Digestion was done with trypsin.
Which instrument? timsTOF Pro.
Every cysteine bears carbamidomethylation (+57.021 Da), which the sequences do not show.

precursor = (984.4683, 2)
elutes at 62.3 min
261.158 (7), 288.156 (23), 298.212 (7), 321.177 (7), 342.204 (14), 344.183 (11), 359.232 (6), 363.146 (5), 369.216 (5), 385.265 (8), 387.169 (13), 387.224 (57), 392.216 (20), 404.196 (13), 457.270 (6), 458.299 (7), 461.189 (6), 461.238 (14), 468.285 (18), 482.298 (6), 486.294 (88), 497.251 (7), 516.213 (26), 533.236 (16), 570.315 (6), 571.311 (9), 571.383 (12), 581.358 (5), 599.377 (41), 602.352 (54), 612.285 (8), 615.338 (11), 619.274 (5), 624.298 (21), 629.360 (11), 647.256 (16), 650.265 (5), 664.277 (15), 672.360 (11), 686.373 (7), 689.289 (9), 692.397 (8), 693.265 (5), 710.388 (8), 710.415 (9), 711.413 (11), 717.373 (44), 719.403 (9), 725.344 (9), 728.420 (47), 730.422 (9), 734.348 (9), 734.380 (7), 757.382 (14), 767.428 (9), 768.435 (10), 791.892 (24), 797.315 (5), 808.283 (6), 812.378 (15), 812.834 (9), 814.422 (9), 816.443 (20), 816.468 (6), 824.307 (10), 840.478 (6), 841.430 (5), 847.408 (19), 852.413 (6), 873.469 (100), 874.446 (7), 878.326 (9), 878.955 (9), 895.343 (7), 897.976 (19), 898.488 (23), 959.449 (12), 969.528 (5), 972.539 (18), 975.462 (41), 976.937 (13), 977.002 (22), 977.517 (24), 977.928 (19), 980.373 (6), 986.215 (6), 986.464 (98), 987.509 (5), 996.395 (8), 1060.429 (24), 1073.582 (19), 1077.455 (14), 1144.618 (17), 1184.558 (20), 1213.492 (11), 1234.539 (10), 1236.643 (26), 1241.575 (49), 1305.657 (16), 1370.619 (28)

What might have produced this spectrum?
#1 QFQEMCATVGVDPLASSK | firm, 99%

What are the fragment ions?
y3 321.177
y4 392.216
y6 602.352
y7 717.373
y8 816.443
y9 873.469
y10 972.539
y11 1073.582
y12 1144.618
b3 404.196
b4 533.236
b5 664.277
b6 824.307
b7 895.343
b8 996.395
b3-NH3 387.169
b4-NH3 516.213
b5-NH3 647.256
b7-NH3 878.326
b9-H2O 1077.455
b11-NH3 1234.539
parent-H2O 2+ 975.462
int(PLAS) 369.216
Another precursor seems to contribute: STVVVIEGPQFSTYAENK (2+), giving y2 261.158, b3 288.156, b4 387.224, y4 461.238, b5 486.294, b6 599.377, y5 624.298, y6 725.344, b7 728.420, y7 812.378, y8 959.449, y10 1184.558, y11 1241.575, y12 1370.619